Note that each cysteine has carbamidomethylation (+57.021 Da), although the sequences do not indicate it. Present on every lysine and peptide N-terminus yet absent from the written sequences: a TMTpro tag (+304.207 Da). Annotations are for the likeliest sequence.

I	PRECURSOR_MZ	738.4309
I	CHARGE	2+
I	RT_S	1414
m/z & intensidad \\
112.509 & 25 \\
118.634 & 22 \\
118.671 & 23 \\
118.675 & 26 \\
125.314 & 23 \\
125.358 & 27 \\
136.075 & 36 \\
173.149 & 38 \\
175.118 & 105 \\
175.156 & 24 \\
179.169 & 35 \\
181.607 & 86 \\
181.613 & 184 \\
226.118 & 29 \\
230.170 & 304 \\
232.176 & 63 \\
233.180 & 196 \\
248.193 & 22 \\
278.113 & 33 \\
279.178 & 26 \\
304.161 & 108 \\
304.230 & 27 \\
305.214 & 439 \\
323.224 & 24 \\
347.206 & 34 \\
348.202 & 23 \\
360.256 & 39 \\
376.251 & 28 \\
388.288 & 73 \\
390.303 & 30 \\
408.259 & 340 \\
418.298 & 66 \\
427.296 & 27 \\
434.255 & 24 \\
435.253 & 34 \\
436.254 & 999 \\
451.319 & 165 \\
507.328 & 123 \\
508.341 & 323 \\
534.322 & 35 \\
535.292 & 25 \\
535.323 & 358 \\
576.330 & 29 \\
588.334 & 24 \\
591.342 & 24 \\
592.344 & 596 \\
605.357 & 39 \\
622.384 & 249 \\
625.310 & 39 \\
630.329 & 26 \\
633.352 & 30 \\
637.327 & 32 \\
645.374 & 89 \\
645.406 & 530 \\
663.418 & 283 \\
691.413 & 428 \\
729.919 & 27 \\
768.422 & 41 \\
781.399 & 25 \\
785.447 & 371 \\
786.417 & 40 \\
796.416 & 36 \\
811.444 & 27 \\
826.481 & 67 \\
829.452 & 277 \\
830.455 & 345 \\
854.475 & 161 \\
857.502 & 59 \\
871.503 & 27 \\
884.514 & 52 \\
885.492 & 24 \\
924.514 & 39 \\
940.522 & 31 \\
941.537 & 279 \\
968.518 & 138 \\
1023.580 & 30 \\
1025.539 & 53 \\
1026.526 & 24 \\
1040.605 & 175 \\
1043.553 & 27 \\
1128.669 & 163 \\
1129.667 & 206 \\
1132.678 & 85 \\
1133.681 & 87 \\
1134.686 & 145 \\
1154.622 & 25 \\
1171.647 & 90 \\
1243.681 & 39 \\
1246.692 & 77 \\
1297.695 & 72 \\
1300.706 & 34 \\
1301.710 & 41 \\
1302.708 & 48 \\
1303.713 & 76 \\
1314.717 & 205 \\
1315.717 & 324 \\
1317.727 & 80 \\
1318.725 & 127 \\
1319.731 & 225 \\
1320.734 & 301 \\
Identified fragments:
y1+: 451.319
y2+: 508.341
y3+: 622.384
y4+: 785.447
y5+: 884.514
y6+: 941.537
y7+: 1040.605
b1+: 436.254
b2+: 535.323
b3+: 592.344
b4+: 691.413
b5+: 854.475
b6+: 968.518
b7+: 1025.539
y3-NH3+: 605.357
y4-NH3+: 768.422
y6-NH3+: 924.514
y7-NH3+: 1023.580
a1+: 408.259
a2+: 507.328
a4+: 663.418
a5+: 826.481
a6+: 940.522
precursor-NH3++: 729.919
int YN: 278.113
Imm-Y: 136.075
tag ion: 305.214
Suggested sequence: MVGVYNGK (0.99)
Chemical formula: C54[13C]14H112N12[15N]4O17S
Calculated mass: 1474.8463 Da
Intensity explained: 49%
Bonds covered: 7 of 7
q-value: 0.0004
Specificity: one end was not made by the enzyme

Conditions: The sample derives from Homo sapiens. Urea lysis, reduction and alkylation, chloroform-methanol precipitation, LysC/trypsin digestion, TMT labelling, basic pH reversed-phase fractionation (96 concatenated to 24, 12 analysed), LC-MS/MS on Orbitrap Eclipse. Sample conditions: material: Merkel cell carcinoma cells. Peptides were produced with trypsin as the protease. Fragmentation by HCD; spectra measured on Orbitrap Eclipse.